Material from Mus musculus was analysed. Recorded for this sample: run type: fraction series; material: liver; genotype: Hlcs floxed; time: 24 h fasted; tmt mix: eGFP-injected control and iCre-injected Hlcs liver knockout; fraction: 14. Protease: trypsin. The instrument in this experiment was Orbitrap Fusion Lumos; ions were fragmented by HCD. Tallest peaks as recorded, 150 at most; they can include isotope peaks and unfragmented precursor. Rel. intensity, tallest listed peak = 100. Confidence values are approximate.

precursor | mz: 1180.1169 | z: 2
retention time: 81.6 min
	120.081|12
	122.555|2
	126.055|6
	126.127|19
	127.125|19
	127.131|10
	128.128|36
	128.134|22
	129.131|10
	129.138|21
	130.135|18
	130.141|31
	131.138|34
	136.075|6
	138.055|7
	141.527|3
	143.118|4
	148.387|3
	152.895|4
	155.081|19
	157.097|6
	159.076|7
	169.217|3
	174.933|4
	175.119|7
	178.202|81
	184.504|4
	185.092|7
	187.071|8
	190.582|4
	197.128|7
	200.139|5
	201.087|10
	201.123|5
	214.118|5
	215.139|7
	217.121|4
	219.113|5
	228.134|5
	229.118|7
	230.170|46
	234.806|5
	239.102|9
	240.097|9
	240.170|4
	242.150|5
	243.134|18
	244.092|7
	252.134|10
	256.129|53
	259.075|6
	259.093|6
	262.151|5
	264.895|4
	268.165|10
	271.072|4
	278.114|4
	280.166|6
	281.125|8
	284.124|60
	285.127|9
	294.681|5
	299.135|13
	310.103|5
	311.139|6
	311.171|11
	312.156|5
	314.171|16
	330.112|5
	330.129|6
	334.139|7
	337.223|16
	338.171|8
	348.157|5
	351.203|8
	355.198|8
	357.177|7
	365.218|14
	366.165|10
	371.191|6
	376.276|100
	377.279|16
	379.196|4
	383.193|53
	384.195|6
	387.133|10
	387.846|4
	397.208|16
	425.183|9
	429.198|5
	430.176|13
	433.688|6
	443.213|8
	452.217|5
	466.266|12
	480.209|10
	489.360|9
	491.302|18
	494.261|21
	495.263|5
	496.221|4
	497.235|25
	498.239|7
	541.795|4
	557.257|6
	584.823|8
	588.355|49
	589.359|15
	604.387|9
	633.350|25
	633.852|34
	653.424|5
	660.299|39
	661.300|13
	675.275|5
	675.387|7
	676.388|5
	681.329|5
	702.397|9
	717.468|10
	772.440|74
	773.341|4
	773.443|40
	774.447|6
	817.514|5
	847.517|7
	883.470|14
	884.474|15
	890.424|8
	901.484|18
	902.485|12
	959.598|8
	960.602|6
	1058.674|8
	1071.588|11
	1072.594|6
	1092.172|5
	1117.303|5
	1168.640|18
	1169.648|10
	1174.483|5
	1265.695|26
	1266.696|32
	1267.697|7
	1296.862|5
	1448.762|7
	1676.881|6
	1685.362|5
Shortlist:
* IEAELQDIC[Carbamidomethyl]NDVLELLDK[TMT6plex]	90%
Modifications: carbamidomethylation on C9 and a TMT 6/10/11-plex tag on K18 | Monoisotopic mass: 2358.2191 Da | Bond coverage: 9 of 17 | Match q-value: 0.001 | Precursor neutral mass: 2358.219 Da
Identified fragments:
mz,ion
126.127,reporter ion
127.125,reporter ion
127.131,reporter ion
128.128,reporter ion
128.134,reporter ion
129.131,reporter ion
129.138,reporter ion
130.135,reporter ion
130.141,reporter ion
131.138,reporter ion
215.139,a2
230.170,tag ion
243.134,b2
314.171,b3
376.276,y1
377.279,y1 M+1
443.213,b4
491.302,y2
604.387,y3
717.468,y4
959.598,y6
960.602,y6 M+1
1058.674,y7